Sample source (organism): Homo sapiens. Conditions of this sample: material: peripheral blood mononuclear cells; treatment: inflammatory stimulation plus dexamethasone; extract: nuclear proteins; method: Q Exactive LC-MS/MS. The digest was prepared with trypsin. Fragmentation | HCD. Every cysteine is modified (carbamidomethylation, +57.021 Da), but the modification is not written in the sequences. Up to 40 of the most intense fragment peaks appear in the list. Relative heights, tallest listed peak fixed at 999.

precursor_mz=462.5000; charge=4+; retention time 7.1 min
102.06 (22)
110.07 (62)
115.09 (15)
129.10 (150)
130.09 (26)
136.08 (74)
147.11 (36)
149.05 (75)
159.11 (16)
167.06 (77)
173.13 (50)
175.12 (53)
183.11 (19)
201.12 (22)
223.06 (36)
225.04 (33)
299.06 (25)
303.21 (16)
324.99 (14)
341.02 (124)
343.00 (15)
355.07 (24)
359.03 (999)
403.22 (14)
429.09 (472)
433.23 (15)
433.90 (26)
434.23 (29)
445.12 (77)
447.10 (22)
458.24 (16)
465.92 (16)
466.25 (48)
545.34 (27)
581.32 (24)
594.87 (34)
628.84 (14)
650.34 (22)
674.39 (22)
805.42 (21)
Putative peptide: KEAYVHKSVMEELKR (0.90)
Calculated mass: 1845.9771 Da | Matched intensity: 12% | Backbone bonds with an ion: 6 of 14 | Observed mass: 1845.971 Da
Assigned peaks:
  102.06 immonium E
  110.07 immonium H
  136.08 immonium Y
  175.12 y1
  303.21 y2
  403.22 y6²⁺
  458.24 precursor-NH3⁴⁺
  545.34 y4
  628.84 y10²⁺
  674.39 y5
  805.42 y6